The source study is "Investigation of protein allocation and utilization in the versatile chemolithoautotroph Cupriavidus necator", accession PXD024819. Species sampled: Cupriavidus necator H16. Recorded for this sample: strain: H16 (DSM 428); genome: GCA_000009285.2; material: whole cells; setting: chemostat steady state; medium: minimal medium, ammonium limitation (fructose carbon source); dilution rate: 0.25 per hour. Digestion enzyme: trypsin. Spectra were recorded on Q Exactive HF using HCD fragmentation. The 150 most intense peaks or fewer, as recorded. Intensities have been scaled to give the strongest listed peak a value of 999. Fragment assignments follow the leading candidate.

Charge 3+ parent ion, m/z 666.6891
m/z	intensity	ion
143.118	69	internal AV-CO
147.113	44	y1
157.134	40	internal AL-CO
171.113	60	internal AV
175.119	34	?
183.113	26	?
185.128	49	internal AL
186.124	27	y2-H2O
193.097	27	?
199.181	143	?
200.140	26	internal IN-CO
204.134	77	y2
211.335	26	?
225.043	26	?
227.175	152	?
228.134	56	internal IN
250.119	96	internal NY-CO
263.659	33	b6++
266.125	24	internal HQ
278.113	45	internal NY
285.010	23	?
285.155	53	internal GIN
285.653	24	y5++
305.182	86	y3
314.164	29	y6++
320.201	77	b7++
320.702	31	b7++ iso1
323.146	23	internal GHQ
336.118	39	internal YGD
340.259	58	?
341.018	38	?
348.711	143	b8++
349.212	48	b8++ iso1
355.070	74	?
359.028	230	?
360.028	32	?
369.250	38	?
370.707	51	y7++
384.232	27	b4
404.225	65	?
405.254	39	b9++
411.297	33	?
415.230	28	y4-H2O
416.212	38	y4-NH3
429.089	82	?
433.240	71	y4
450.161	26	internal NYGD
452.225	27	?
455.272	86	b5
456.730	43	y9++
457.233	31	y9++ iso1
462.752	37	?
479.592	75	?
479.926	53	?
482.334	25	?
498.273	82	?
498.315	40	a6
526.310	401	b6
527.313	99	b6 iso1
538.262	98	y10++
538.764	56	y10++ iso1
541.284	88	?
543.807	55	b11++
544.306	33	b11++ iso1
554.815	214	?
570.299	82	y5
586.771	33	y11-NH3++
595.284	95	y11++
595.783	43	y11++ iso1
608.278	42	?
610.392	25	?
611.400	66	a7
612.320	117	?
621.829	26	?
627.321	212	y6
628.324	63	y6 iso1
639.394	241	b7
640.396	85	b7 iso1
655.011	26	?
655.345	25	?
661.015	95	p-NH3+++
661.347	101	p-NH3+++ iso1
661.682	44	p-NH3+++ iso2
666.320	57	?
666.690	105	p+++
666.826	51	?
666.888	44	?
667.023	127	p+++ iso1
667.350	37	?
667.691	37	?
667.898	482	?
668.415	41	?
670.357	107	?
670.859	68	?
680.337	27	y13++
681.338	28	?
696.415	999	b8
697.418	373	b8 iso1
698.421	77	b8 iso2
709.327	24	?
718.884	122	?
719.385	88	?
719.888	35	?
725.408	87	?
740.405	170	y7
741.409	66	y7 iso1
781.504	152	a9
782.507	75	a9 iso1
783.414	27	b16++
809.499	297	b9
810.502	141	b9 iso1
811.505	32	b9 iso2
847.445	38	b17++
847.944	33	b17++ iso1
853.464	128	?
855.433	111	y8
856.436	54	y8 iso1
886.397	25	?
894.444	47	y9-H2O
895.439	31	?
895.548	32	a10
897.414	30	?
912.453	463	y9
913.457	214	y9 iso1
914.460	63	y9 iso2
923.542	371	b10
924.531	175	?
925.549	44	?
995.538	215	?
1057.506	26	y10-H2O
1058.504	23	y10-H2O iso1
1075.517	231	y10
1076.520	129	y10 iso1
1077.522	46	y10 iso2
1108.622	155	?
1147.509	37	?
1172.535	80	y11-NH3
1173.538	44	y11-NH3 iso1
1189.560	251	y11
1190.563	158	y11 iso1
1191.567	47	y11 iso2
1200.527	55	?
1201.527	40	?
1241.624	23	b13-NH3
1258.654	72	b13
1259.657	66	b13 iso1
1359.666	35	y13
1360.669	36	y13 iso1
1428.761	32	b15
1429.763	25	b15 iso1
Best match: RGAVAALGINYGDLGHQTGK (prob. 0.99)
Modified residues: none | Monoisotopic mass: 1997.0443 Da | Precursor mass error: +0.6 ppm | Explained intensity: 68% | Cleavages seen: 16 of 19 | Taxon: Cupriavidus necator | Precursor neutral mass: 1997.045 Da | Order taken from the database: R1-V4